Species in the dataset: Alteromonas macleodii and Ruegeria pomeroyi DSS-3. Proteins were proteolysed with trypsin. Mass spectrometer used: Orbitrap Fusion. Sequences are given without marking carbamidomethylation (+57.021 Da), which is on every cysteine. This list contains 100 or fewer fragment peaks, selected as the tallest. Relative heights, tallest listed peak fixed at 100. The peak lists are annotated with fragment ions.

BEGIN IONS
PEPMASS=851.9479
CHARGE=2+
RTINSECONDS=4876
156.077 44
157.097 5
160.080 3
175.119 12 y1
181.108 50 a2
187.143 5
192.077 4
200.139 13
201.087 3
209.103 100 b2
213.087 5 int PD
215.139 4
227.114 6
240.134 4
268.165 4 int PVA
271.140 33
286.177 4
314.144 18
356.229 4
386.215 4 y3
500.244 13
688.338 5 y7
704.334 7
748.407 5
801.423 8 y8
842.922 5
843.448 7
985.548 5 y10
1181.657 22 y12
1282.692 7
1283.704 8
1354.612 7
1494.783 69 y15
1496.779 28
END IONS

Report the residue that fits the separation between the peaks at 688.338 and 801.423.
Taking the difference yields 113.085, in agreement with leucine or isoleucine (L/I), residue mass 113.084.

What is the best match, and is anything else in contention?
HAPDTPVALLSGSAPNR
Reliability: 0.99

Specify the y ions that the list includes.
y1, y3, y7, y8, y10, y12 and y15.

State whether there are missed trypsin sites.
It has none.

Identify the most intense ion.
Assignment for m/z 209.103: b2, i.e. the first 2 residues (HA), charge 1+.

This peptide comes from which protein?
DNA-binding response regulator, LuxR family (SPO0161, Q5LWW0, Ruegeria pomeroyi), residues 71 to 87.